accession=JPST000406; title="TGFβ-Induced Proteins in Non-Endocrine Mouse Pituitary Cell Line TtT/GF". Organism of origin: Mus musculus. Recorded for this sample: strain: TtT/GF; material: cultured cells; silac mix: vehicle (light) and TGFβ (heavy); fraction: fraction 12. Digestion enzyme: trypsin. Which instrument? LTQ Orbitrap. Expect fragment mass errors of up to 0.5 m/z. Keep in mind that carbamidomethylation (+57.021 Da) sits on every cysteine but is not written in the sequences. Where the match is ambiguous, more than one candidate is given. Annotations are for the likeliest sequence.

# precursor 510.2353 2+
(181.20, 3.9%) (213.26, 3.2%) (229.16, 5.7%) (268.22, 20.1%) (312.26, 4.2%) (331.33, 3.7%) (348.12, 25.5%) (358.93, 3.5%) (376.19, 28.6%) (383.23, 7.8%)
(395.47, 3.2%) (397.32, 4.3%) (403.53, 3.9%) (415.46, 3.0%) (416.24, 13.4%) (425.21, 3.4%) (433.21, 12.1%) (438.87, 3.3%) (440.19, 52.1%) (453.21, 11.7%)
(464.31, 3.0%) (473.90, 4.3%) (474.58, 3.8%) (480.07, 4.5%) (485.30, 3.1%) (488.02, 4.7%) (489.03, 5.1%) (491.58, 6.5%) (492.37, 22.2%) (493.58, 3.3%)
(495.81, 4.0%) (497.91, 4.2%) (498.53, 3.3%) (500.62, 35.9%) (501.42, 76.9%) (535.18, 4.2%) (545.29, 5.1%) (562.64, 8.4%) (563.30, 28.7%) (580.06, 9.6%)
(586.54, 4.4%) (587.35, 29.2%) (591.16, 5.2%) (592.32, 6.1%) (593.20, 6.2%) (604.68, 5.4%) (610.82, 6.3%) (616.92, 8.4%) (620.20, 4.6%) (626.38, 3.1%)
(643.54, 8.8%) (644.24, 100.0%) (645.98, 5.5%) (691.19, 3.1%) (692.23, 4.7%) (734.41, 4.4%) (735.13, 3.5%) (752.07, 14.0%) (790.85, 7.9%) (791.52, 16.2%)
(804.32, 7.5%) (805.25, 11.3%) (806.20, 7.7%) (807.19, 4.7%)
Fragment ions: 181.20 [y1], 268.22 [y2], 383.23 [y3], 440.19 [y4], 587.35 [y5], 644.24 [y6], 791.52 [y7], 453.21 [y8 2+], 229.16 [b3], 376.19 [b4], 433.21 [b5], 626.38 [y6-H2O], 416.24 [b5-NH3], 563.30 [b6-NH3], 620.20 [b7-NH3], 734.41 [b8-H2O], 348.12 [a4], 501.42 [prec-H2O 2+]
Proposed peptide: GGNFGFGDSR(+6.02)
Probability correct: 99%
Elemental formula: C37[13C]6H60N14O15; Calculated mass: 1018.4564 Da; Precursor error: -0.3 ppm; Intensity explained: 60%; Precursor neutral mass: 1018.456 Da